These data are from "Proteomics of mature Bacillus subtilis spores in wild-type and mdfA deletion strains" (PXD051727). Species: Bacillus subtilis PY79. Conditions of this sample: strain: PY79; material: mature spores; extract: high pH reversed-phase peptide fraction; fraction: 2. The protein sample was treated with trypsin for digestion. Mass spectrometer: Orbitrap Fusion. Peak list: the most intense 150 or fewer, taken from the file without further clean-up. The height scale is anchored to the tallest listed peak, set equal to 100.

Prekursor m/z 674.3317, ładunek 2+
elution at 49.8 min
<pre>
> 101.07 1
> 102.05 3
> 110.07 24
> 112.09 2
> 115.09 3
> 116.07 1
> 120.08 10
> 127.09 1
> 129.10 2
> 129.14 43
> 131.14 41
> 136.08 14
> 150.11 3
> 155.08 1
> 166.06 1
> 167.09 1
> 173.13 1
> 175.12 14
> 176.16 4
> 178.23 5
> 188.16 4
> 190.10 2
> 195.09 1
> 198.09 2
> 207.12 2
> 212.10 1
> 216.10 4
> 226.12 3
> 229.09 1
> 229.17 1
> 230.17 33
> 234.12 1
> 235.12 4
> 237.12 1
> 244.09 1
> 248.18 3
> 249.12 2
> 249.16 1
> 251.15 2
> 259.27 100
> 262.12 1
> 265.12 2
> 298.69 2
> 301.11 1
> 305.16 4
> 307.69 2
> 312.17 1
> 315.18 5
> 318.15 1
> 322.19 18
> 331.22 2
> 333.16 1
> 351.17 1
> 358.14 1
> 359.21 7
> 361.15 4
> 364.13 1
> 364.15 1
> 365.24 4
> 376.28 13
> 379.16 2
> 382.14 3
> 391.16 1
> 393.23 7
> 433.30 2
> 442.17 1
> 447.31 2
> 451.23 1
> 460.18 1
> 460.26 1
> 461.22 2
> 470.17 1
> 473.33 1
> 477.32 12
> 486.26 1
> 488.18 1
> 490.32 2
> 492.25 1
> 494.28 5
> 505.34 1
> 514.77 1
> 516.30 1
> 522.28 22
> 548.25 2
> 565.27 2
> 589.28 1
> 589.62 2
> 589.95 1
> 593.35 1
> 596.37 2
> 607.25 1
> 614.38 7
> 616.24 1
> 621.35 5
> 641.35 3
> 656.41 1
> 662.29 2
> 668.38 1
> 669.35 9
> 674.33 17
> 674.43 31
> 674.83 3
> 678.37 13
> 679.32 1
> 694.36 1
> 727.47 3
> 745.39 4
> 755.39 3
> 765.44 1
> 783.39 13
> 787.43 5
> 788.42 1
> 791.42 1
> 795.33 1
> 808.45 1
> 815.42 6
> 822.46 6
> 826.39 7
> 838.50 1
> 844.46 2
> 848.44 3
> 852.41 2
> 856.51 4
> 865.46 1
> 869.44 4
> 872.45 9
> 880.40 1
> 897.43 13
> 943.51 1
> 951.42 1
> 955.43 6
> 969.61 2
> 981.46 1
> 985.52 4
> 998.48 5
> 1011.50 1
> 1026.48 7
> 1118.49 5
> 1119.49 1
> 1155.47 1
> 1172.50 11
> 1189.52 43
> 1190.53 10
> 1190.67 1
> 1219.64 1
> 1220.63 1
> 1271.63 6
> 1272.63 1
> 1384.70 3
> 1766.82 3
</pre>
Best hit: [TMT6plex]-YEFNNEFR
Estimated probability: 0.99
Alternative assignments: none in contention
Modifications: a TMT 6/10/11-plex tag on the N-terminus
Monoisotopic mass: 1346.6458 Da
Mass error: +2.3 ppm
Cleavages seen: 7 of 7
Annotated peaks: 102.05 immonium E; 112.09 immonium R-NH3; 120.08 immonium F; 129.14 tag reporter; 131.14 tag reporter; 136.08 immonium Y; 175.12 y1; 230.17 intact tag; 305.16 y2-NH3; 322.19 y2; 358.14 int(NNE); 365.24 a1; 391.16 int(EFN); 393.23 b1; 451.23 y3; 494.28 a2; 522.28 b2; 548.25 y4-NH3; 565.27 y4; 641.35 a3; 662.29 y5-NH3; 669.35 b3; 674.33 precursor++; 674.83 precursor++ 13C; 679.32 y5; 755.39 a4; 783.39 b4; 826.39 y6; 869.44 a5; 880.40 b5-NH3; 897.43 b5; 955.43 y7; 998.48 a6; 1026.48 b6